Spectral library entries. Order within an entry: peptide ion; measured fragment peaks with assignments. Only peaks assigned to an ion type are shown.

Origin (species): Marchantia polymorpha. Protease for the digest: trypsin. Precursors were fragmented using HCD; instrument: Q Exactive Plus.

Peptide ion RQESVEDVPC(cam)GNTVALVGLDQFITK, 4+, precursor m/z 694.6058
* [102.055,6] [immonium E]
* [120.081,6] [immonium F]
* [129.102,8] [y1-H2O]
* [130.086,4] [y1-NH3]
* [143.118,11] [internal VA-CO]
* [147.112,9] [y1]
* [171.113,9] [internal VA]
* [187.107,6] [internal SV]
* [227.066,5] [internal ED-H2O]
* [230.095,4] [internal PC(cam)-CO]
* [244.092,4] [internal DQ]
* [245.076,9] [internal ED]
* [248.160,13] [y2]
* [258.090,7] [internal PC(cam)]
* [341.218,5] [internal ALVG]
* [361.244,5] [y3]
* [414.204,5] [b3]
* [422.693,7] [b7(2+)]
* [429.154,9] [internal PC(cam)GN]
* [501.241,5] [b4]
* [508.313,5] [y4]
* [530.200,7] [internal PC(cam)GNT]
* [600.309,19] [b5]
* [629.268,6] [internal PC(cam)GNTV]
* [636.372,8] [y5]
* [727.813,5] [b13-H2O(2+)]
* [729.347,9] [b6]
* [736.822,4] [b13(2+)]
* [751.397,15] [y6]
* [844.377,100] [b7]
* [864.483,10] [y7]
* [916.980,15] [y17(2+)]
* [921.502,52] [y8]
* [943.445,45] [b8]
* [1020.571,15] [y9]
* [1133.663,6] [y10]
* [1204.690,9] [y11]
Confidence: 99%

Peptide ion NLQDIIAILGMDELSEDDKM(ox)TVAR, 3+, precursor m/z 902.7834
* [101.071,26] [immonium Q]
* [175.118,9] [y1]
* [185.128,9] [internal IA]
* [200.138,100] [a2]
* [228.133,42] [b2]
* [244.092,21] [internal QD]
* [246.155,11] [y2]
* [298.211,17] [internal IIA]
* [339.165,9] [b3-NH3]
* [342.201,8] [internal DII]
* [356.191,26] [b3]
* [357.174,27] [internal LQD]
* [413.238,20] [internal DIIA]
* [446.270,6] [y4]
* [454.189,14] [b4-NH3]
* [470.261,8] [internal LQDI]
* [471.217,46] [b4]
* [556.307,13] [a5]
* [567.275,13] [b5-NH3]
* [584.302,21] [b5]
* [593.308,6] [y5]
* [697.385,6] [b6]
* [721.399,12] [y6]
* [751.394,8] [b7-NH3]
* [762.843,10] [y13(2+)]
* [768.423,7] [b7]
* [824.874,17] [y15-CH4SO(2+)]
* [828.359,9] [y14(2+)]
* [836.424,9] [y7]
* [856.873,71] [y15(2+)]
* [913.415,62] [y16(2+)]
* [937.957,9] [y17-CH4SO(2+)]
* [951.451,10] [y8]
* [969.956,37] [y17(2+)]
* [973.477,19] [y18-CH4SO(2+)]
* [1005.476,69] [y18(2+)]
* [1030.018,18] [y19-CH4SO(2+)]
* [1062.019,59] [y19(2+)]
* [1080.494,9] [y9]
* [1103.527,9] [y10-CH4SO]
* [1118.559,15] [y20(2+)]
* [1144.072,7] [y21-CH4SO(2+)]
* [1167.528,27] [y10]
* [1176.075,27] [y21(2+)]
* [1231.597,10] [y22-NH3(2+)]
* [1240.107,18] [y22(2+)]
* [1280.608,10] [y11]
* [1409.648,8] [y12]
* [1524.681,10] [y13]
* [1648.745,7] [y15-CH4SO]
* [1712.741,18] [y15]
* [1825.823,8] [y16]
Confidence: 99%

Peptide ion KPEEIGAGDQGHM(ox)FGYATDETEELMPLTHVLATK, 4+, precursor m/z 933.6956
* [102.055,22] [immonium E]
* [104.053,13] [immonium M]
* [110.071,5] [immonium H]
* [129.102,8] [y1-H2O]
* [147.112,6] [y1]
* [213.087,6] [internal ET-H2O]
* [226.154,9] [b2]
* [231.097,8] [internal ET]
* [248.159,8] [y2]
* [259.092,10] [internal EE]
* [319.196,9] [y3]
* [328.112,6] [internal TDE-H2O]
* [346.123,4] [internal TDE]
* [360.140,8] [internal ETE]
* [432.281,7] [y4]
* [481.295,4] [y9-H2O(2+)]
* [490.299,44] [y9(2+)]
* [548.318,5] [internal PLTHV]
* [555.819,15] [y10(2+)]
* [597.324,4] [b5]
* [610.288,6] [b12(2+)]
* [661.401,4] [internal PLTHVL]
* [668.407,7] [y6]
* [683.804,7] [b13(2+)]
* [750.991,5] [b21(3+)]
* [757.335,6] [b14(2+)]
* [769.454,9] [y7]
* [785.848,6] [b15(2+)]
* [837.021,4] [b23(3+)]
* [867.380,14] [b16(2+)]
* [897.431,8] [b9]
* [902.898,18] [b17(2+)]
* [917.693,4] [p-CH4SO(4+)]
* [917.941,7] [p-CH4SO(4+) M+1]
* [918.196,7] [p-CH4SO(4+) M+2]
* [944.419,6] [b18-H2O(2+)]
* [953.423,12] [b18(2+)]
* [961.580,5] [y9-H2O]
* [979.591,100] [y9]
* [1010.936,14] [b19(2+)]
* [1075.457,21] [b20(2+)]
* [1110.633,24] [y10]
* [1116.974,10] [b21-H2O(2+)]
* [1125.979,12] [b21(2+)]
* [1190.506,11] [b22(2+)]
* [1223.716,8] [y11]
* [1255.031,31] [b23(2+)]
* [1311.570,12] [b24(2+)]
* [1352.754,5] [y12]
* [1377.085,5] [b25(2+)]
Confidence: 99%